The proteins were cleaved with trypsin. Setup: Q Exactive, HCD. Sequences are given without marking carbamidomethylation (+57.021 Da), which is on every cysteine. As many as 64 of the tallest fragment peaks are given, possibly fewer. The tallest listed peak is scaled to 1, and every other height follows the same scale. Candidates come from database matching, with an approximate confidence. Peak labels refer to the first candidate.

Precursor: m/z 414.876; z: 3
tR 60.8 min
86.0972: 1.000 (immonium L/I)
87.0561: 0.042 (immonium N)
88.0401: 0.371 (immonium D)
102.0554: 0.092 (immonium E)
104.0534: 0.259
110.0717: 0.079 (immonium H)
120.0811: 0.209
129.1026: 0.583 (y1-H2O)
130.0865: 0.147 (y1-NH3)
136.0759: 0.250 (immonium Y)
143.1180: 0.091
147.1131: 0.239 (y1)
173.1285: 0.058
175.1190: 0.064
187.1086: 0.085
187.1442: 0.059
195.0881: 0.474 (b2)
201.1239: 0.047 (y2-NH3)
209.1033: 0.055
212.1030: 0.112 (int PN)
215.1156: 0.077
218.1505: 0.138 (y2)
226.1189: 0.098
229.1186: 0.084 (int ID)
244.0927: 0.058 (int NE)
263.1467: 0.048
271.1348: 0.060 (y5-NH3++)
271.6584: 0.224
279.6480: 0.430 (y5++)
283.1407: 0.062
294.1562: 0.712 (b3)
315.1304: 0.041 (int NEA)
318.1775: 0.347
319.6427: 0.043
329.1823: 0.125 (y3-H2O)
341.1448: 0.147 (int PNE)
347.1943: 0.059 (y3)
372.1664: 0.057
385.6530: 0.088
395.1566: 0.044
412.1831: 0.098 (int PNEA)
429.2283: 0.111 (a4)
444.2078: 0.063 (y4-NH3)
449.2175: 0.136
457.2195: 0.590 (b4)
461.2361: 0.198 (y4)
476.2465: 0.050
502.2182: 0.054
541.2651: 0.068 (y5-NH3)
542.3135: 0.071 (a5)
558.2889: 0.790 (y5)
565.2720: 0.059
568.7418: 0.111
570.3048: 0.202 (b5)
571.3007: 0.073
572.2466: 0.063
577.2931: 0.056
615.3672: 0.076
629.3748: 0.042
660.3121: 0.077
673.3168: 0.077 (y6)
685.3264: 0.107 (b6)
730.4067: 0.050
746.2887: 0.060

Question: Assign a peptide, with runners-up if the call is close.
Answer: GHVYIDPNEAK
Posterior probability: 0.99

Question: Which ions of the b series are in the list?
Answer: b2, b3, b4, b5 and b6.